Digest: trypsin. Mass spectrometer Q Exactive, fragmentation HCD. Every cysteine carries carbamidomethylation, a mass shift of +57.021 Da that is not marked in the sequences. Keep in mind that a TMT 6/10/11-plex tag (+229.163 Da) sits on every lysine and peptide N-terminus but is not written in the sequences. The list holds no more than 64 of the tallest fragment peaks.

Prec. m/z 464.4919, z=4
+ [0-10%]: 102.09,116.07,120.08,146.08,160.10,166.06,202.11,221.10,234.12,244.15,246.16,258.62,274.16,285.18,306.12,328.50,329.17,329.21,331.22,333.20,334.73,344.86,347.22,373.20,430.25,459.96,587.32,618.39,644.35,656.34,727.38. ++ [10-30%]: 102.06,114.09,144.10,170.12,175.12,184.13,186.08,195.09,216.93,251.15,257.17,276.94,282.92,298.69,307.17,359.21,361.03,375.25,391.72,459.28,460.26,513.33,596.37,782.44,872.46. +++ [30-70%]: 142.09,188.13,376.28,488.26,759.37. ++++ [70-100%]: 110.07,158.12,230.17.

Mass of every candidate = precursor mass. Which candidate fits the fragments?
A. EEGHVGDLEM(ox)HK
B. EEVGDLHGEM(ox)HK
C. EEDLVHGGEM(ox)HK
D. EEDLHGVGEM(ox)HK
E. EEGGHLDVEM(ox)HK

B, peptide EEVGDLHGEM(ox)HK. Ion matches (b and y): 5 for A, 10 for B, 5 for C, 5 for D and 5 for E.

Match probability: 0.99
Fragment annotation: 110.07 is imm(H), 230.17 is intact tag, 376.28 is y1, 488.26 is b2, 759.37 is b5, 460.26 is a2, 359.21 is b1, 257.17 is y2++, 513.33 is y2, 102.06 is imm(E), 596.37 is y3-CH4SO, 872.46 is b6, 782.44 is y5-CH4SO, 331.22 is a1, 644.35 is b4, 328.50 is y6+++, 587.32 is b3